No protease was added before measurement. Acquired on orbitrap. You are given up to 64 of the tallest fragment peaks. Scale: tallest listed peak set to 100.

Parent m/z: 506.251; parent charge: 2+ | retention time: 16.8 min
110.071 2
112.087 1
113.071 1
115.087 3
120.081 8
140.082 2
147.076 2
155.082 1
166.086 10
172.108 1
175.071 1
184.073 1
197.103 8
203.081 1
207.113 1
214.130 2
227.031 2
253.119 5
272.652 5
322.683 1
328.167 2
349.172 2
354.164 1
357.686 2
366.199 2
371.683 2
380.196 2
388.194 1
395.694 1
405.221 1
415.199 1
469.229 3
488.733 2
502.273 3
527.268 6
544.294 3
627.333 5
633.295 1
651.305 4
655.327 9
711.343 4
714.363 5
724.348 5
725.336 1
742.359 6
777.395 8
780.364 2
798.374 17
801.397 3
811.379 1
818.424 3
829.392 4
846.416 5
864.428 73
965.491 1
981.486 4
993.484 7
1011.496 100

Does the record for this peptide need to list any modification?
Negative.

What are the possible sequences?
GRSSRQSSF
Probability correct: 0.99

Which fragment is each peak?
ion	m/z
R-NH3 immonium	112.087
F immonium	120.081
y_1	166.086
b_2-NH3	197.103
b_2	214.130
y_2	253.119
b_5++	272.652
b_6-NH3++	328.167
b_7-NH3++	371.683
b_7++	380.196
b_4	388.194
b_8-NH3++	415.199
y_8-NH3++	469.229
b_5-NH3	527.268
b_5	544.294
b_6-NH3	655.327
y_6	711.343
b_7-NH3	742.359
y_7-H2O	780.364
y_7	798.374
a_8	818.424
b_8-NH3	829.392
b_8	846.416
p	1011.496

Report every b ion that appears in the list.
b2, b4, b5, b7 and b8.

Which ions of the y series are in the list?
y1, y2, y6 and y7.

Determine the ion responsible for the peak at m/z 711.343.
m/z: 711.343 | Ion: y_6 | Description: the last 6 residues (SRQSSF), charge 1+

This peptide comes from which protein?
Scavenger receptor cysteine-rich type 1 protein M130 (CD163, Q86VB7), residues 1043 to 1051.